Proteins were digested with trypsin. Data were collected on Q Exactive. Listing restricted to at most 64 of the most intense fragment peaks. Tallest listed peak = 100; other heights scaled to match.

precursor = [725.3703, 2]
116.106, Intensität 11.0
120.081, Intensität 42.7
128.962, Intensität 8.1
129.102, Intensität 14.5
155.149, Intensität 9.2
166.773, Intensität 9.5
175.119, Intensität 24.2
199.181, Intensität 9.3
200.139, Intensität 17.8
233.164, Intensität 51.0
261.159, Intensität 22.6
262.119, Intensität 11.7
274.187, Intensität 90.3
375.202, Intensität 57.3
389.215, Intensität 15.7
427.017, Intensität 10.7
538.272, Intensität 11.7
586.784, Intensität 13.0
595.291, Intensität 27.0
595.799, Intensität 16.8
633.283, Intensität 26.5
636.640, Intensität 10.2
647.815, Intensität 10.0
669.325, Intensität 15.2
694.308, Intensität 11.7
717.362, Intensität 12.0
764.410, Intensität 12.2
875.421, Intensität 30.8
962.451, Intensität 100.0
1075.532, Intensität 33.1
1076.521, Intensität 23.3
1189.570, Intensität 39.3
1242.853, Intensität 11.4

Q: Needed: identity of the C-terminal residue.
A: Arginine, symbol R.

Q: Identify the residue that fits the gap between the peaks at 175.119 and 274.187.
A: That is a gap of 99.068, so it matches valine (V) (residue mass 99.068).

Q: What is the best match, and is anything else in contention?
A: LFNLSK(gg)EDDVR
ID confidence: secure, 99%

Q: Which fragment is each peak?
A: 120.081 [Imm-F]; 175.119 [y1]; 233.164 [a2]; 261.159 [b2]; 262.119 [internal FN]; 274.187 [y2]; 375.202 [b3]; 389.215 [y3]; 538.272 [y8(2+)]; 586.784 [y9-NH3(2+)]; 595.291 [y9(2+)]; 633.283 [y5]; 875.421 [y6]; 962.451 [y7]; 1075.532 [y8]; 1189.570 [y9]